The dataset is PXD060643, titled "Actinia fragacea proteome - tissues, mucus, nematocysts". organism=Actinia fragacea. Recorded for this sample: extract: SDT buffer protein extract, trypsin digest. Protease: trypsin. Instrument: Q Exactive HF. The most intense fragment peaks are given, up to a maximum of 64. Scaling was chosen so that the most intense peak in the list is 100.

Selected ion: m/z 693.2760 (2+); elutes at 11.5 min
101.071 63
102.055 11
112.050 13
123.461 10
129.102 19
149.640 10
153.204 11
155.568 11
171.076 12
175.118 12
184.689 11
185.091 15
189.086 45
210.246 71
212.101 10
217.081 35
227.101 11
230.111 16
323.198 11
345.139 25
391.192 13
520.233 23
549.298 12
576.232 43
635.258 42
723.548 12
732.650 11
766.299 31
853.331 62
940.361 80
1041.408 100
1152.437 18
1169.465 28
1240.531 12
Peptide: SEQTSSMDESER
Confidence: almost certain
Modified residues: none
Formula: C51H84N16O27S
Calculated monoisotopic mass: 1384.5413 Da
Error: -2.7 ppm
Protein: Caldesmon-like isoform X1 (LOC116296751, A0A6P8I7L5)
Protein positions: 779-790
Measured neutral mass: 1384.537 Da
Marked peaks: 1041.408 is y9+, 940.361 is y8+, 101.071 is Imm-Q, 853.331 is y7+, 189.086 is a2+, 576.232 is y10-H2O++, 635.258 is y5+, 217.081 is b2+, 766.299 is y6+, 1169.465 is y10+, 345.139 is b3+, 520.233 is y4+, 1152.437 is y10-NH3+, 230.111 is internal QT, 391.192 is y3+, 175.118 is y1+, 102.055 is Imm-E, 212.101 is internal QT-H2O